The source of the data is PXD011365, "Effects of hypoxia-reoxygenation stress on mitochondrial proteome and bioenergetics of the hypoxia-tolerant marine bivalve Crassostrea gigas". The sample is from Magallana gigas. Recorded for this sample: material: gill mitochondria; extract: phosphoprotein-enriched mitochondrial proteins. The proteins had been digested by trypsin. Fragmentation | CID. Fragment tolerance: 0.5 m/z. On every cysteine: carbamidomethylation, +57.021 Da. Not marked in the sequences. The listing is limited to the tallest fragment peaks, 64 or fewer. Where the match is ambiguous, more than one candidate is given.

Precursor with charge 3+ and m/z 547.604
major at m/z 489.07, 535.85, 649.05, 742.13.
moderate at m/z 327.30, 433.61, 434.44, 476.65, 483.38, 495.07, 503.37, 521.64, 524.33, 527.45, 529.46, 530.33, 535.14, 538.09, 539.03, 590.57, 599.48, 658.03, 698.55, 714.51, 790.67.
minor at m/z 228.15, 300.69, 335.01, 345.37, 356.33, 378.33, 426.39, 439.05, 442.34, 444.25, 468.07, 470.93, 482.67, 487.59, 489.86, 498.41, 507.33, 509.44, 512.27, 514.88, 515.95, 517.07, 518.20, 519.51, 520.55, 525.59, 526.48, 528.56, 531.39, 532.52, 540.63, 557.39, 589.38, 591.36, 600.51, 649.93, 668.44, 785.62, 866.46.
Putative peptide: ASSVVQETQGHDNIR
Confidence in the match: secure
Modified residues: none
Chemical formula: C66H109N23O26
Calculated monoisotopic mass: 1639.7914 Da
Observed mass: 1639.790 Da
Order not shown by the fragments: A1-S2, E7-R15
Annotated peaks: y13-H2O 3+ 489.07; y11 2+ 649.05; y13 2+ 742.13; y10 2+ 599.48; y13 3+ 495.07; y12 2+ 698.55; y9 2+ 535.14; b5 444.25